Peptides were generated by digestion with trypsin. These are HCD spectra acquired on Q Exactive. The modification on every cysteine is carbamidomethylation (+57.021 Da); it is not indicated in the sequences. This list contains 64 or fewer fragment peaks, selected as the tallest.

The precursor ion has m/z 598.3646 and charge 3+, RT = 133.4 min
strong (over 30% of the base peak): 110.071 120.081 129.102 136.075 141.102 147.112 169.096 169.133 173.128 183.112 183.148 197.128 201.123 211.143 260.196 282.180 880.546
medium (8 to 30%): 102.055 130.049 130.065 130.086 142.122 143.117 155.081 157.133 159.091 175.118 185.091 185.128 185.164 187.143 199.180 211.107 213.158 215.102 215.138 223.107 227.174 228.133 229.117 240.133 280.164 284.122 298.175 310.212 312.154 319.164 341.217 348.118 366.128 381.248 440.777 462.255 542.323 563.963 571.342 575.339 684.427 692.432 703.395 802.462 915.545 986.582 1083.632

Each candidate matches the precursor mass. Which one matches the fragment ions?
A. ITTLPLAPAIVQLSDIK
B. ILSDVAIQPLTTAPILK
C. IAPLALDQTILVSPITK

Choose A, ITTLPLAPAIVQLSDIK. Looking at matched b and y ions, we get 11 for A, 4 for B and 3 for C.

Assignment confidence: 99%
Fragment assignments: 147.112 -> y1 | 260.196 -> y2 | 462.255 -> y4 | 575.339 -> y5 | 703.395 -> y6 | 802.462 -> y7 | 915.545 -> y8 | 986.582 -> y9 | 1083.632 -> y10 | 542.323 -> y10^2+ | 215.138 -> b2 | 129.102 -> y1-H2O | 130.086 -> y1-NH3 | 197.128 -> b2-H2O | 298.175 -> b3-H2O | 692.432 -> b7-H2O | 187.143 -> a2 | 240.133 -> int(APA) | 282.180 -> int(PLA) | 341.217 -> int(IVQ) | 381.248 -> int(PAIV)